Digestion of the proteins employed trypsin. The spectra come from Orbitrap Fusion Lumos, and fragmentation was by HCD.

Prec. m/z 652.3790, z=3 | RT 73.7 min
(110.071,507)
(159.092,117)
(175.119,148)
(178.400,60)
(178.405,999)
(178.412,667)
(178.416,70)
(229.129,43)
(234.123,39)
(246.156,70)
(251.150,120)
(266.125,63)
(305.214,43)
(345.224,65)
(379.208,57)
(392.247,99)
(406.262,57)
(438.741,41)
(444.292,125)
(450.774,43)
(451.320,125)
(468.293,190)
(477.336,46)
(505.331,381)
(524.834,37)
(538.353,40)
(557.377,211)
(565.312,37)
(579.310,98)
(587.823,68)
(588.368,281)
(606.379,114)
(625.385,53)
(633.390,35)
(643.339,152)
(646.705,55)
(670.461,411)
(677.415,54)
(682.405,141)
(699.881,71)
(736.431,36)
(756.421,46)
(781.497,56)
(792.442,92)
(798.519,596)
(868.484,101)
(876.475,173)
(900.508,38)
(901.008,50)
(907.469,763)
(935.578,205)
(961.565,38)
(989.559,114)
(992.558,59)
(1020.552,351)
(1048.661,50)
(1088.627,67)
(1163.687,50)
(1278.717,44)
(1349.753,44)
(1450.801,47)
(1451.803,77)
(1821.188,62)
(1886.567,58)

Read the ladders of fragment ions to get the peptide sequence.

For precursor m/z 652.3790 and charge 3+: neutral mass 1954.115 Da.

y series read C-terminus first; origin at water plus a proton (19.018):
y1 175.119: +156.101 = R
y2 246.156: +71.037 = A
y3 345.224: +99.068 = V
y4 444.292: +99.068 = V
y5 557.377: +113.085 = L/I
y6 670.461: +113.084 = L/I
y7 798.519: +128.058 = Q
y8 935.578: +137.059 = H
y9 1048.661: +113.083 = L/I
y10 1163.687: +115.026 = D
y11 1278.717: +115.030 = D
y12 1349.753: +71.036 = A
y13 1450.801: +101.048 = T
MH+ minus the last y ion: 504.32 = a gap that may be L/I + S, or T + V, after taking off the terminal +304.21 (this step gives no order)

b ions: N-terminus first, starting mass one proton (1.007):
b1 392.247: +391.240 = S with the terminal +304.21
b2 505.331: +113.084 = L/I
b3 606.379: +101.048 = T
b4 677.415: +71.036 = A
b5 792.442: +115.027 = D
b6 907.469: +115.027 = D
b7 1020.552: +113.083 = L/I

Peptide: [TMTpro]-SITADDLHQLLVVAR | calculated mass: 1954.117 Da. Note that the steps do not separate L from I.

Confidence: confident, 99%
Marked peaks: y1 at 175.119; y2 at 246.156; y3 at 345.224; y4 at 444.292; y5 at 557.377; y6 at 670.461; y7 at 798.519; y8 at 935.578; y8(2+) at 468.293; y9 at 1048.661; y9(2+) at 524.834; y10 at 1163.687; y11 at 1278.717; y12 at 1349.753; y13 at 1450.801; b1 at 392.247; b2 at 505.331; b3 at 606.379; b4 at 677.415; b5 at 792.442; b6 at 907.469; b7 at 1020.552; b8(2+) at 579.310; b9(2+) at 643.339; b10(2+) at 699.881; b11(2+) at 756.421; y2-NH3 at 229.129; y7-NH3 at 781.497; b3-H2O at 588.368; a2 at 477.336; a7 at 992.558; parent-NH3(3+) at 646.705; internal LH at 251.150; internal HQ at 266.125; internal LHQ at 379.208; H immonium at 110.071; tag ion at 305.214; y13 M+1 at 1451.803